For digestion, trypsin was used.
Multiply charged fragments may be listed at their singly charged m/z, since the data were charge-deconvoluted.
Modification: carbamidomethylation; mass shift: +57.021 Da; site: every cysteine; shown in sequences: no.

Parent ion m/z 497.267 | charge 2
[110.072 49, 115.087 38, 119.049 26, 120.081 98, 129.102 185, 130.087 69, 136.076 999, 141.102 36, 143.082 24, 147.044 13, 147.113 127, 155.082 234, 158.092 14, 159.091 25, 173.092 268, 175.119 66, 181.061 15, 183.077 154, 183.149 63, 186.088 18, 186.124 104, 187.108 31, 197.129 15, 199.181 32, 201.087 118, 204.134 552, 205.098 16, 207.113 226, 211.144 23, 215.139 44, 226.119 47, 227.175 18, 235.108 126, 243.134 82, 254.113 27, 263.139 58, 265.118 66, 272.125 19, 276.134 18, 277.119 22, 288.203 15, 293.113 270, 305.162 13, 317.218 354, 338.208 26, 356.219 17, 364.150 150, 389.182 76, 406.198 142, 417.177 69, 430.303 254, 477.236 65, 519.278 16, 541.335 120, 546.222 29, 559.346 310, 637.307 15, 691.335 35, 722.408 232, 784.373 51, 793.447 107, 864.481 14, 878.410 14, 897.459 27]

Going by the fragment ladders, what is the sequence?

The precursor has m/z 497.267 and charge 2+, which gives a neutral mass of 992.519 Da.

Reading the y ions from the C-terminus, with water plus a proton (19.018) as the start:
y1 147.113: +128.095 = K
y2 204.134: +57.021 = G
y3 317.218: +113.084 = L/I
y4 430.303: +113.085 = L/I
y5 559.346: +129.043 = E
y6 722.408: +163.062 = Y
y7 793.447: +71.039 = A
y8 864.481: +71.034 = A
The whole peptide (MH+) lies 129.05 above the last y ion, matching E

With a proton (1.007) as the starting point, the b ladder from the N-terminus reads:
b2 201.087: +200.080 = a gap, perhaps A + E
b3 272.125: +71.038 = A

So the match is EAAYELLGK, and its mass works out to 992.518 Da. Telling L from I takes more than these masses.

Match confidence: confident
Fragment ions: 115.087 is int(AA-CO), 129.102 is y1-H2O, 130.087 is y1-NH3, 136.076 is imm(Y), 143.082 is int(AA), 147.113 is y1, 173.092 is a2, 183.077 is b2-H2O, 186.124 is y2-H2O, 187.108 is y2-NH3, 199.181 is int(LL-CO), 201.087 is b2, 204.134 is y2, 207.113 is int(AY-CO), 215.139 is int(EL-CO), 227.175 is int(LL), 235.108 is int(AY), 243.134 is int(EL), 254.113 is b3-H2O, 265.118 is int(YE-CO), 272.125 is b3, 293.113 is int(YE), 317.218 is y3, 338.208 is int(ELL-H2O), 356.219 is int(ELL), 364.150 is int(AYE), 406.198 is int(YEL), 417.177 is b4-H2O, 430.303 is y4, 477.236 is int(AYEL), 519.278 is int(YELL), 541.335 is y5-H2O, 546.222 is b5-H2O, 559.346 is y5, 722.408 is y6, 793.447 is y7, 864.481 is y8